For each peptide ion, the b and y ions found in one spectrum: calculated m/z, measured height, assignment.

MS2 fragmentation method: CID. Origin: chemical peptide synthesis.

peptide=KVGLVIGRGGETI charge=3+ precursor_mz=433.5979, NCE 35
132.102	177	y1
143.100	3	b3 2+
228.171	11	b2
233.150	251	y2
249.176	29	b5 2+
285.192	4	b3
305.718	150	b6 2+
316.672	4	y6 2+
334.229	24	b7 2+
345.182	72	y7 2+
362.192	39	y3
398.276	110	b4
401.725	368	y8 2+
412.279	999	b8 2+
440.790	21	b9 2+
451.259	13	y9 2+
469.301	169	b10 2+
476.235	85	y5
497.345	652	b5
507.801	3	y10 2+
536.311	15	y11 2+
610.429	62	b6
632.336	25	y6
667.450	4	b7
689.358	302	y7
802.442	49	y8
823.551	1	b8
901.510	1	y9
1014.594	1	y10
1066.637	1	b11
1071.616	4	y11
1167.684	1	b12
1170.684	2	y12

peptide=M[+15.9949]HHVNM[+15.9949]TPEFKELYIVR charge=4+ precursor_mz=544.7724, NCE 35
175.119	44	y1
194.139	1	y3 2+
212.429	3	b5 3+
261.118	43	b4 2+
261.441	43	b6 3+
274.187	65	y2
275.671	50	y4 2+
285.102	106	b2
295.123	15	b7 3+
307.524	7	y7 3+
318.140	71	b5 2+
327.474	38	b8 3+
332.213	20	y5 2+
356.546	24	y8 3+
370.488	26	b9 3+
387.271	178	y3
391.657	166	b6 2+
396.734	45	y6 2+
399.561	33	y9 3+
419.511	105	b10 3+
422.160	85	b3
431.912	177	y10 3+
442.181	204	b7 2+
462.209	44	b11 3+
465.594	80	y11 3+
490.707	103	b8 2+
514.606	87	y12 3+
521.229	104	b4
534.316	556	y8 2+
550.335	140	y4
552.620	28	y13 3+
555.229	111	b9 2+
585.643	46	y14 3+
597.273	38	b14 3+
598.837	42	y9 2+
628.763	88	b10 2+
631.329	110	y15 3+
634.967	70	b15 3+
635.272	70	b5
647.364	999	y10 2+
663.419	157	y5
667.990	30	b16 3+
692.810	50	b11 2+
697.888	182	y11 2+
757.332	48	b12 2+
771.405	60	y12 2+
782.307	114	b6
792.461	183	y6
813.874	46	b13 2+
828.427	139	y13 2+
883.355	53	b7
895.405	28	b14 2+
920.556	10	y7
980.408	1	b8
1001.482	1	b16 2+
1067.625	22	y8
1109.450	6	b9
1196.667	1	y9
1256.519	1	b10

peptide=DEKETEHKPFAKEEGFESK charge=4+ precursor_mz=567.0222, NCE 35
182.097	5	y3 2+
187.090	10	b3 2+
234.145	332	y2
245.077	82	b2
251.611	5	b4 2+
255.632	10	y4 2+
284.142	26	y5 2+
290.459	3	b7 3+
302.135	6	b5 2+
318.491	3	y8 3+
333.158	8	b8 3+
342.170	7	y9 3+
348.664	5	y6 2+
363.187	45	y3
365.509	10	b9 3+
373.172	26	b3
391.193	3	y10 3+
413.185	20	y7 2+
414.531	16	b10 3+
435.185	72	b7 2+
438.210	6	b11 3+
477.232	39	y8 2+
502.214	129	b4
510.256	52	y4
511.928	290	y13 3+
512.751	466	y9 2+
547.759	82	b9 2+
554.942	116	y14 3+
567.277	7	y5
585.944	69	b15 3+
586.285	69	y10 2+
588.625	71	y15 3+
603.262	31	b5
621.293	58	b10 2+
634.812	999	y11 2+
634.967	999	b16 3+
656.812	121	b11 2+
674.337	240	y17 3+
696.320	166	y6
698.859	163	y12 2+
706.992	130	b18 3+
717.352	96	y18 3+
720.859	225	b12 2+
732.305	111	b6
767.388	49	y13 2+
785.381	78	b13 2+
825.362	145	y7
831.910	25	y14 2+
849.902	17	b14 2+
869.364	120	b7
878.413	20	b15 2+
882.434	22	y15 2+
946.955	29	y16 2+
951.947	21	b16 2+
953.457	30	y8
997.458	34	b8
1016.468	6	b17 2+
1024.495	44	y9
1059.984	3	b18 2+
1075.524	1	y18 2+
1094.511	1	b9
1171.563	9	y10
1241.580	1	b10
1268.616	8	y11
1312.617	2	b11

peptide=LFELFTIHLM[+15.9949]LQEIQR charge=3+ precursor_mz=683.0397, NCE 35
261.160	97	b2
273.156	5	y4 2+
303.178	12	y2
337.185	5	y5 2+
390.202	79	b3
416.262	20	y3
467.245	16	y7 2+
501.276	37	b8 2+
503.286	75	b4
523.787	13	y8 2+
545.304	33	y4
631.336	45	b10 2+
648.858	70	y10 2+
650.355	74	b5
673.363	30	y5
687.878	5	b11 2+
699.382	147	y11 2+
751.403	21	b6
772.916	449	y12 2+
786.447	27	y6
816.429	20	b13 2+
829.458	346	y13 2+
864.487	13	b7
872.971	24	b14 2+
893.980	999	y14 2+
933.482	15	y7
937.000	16	b15 2+
967.514	76	y15 2+
1001.545	7	b8
1046.566	16	y8
1114.630	6	b9
1183.625	3	y9
1261.665	6	b10

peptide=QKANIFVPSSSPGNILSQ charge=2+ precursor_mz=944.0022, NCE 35
328.198	2	b3
347.193	7	y3
442.241	4	b4
460.277	4	y4
493.277	3	b9 2+
536.793	1	b10 2+
555.325	12	b5
574.320	8	y5
580.309	1	b11 2+
631.341	3	y6
657.346	7	b13 2+
702.393	22	b6
714.367	3	b14 2+
728.394	110	y7
770.910	9	b15 2+
801.462	309	b7
815.426	42	y8
870.968	26	b17 2+
879.973	6	y17 2+
898.515	7	b8
902.458	17	y9
985.547	8	b9
989.490	12	y10
1072.579	21	b10
1086.543	999	y11
1159.611	59	b11
1185.611	94	y12
1256.663	2	b12
1313.685	3	b13
1332.679	51	y13
1427.728	6	b14
1445.763	5	y14
1540.812	20	b15
1559.806	3	y15
1630.844	6	y16
1653.896	9	b16
1740.928	2	b17
1758.938	1	y17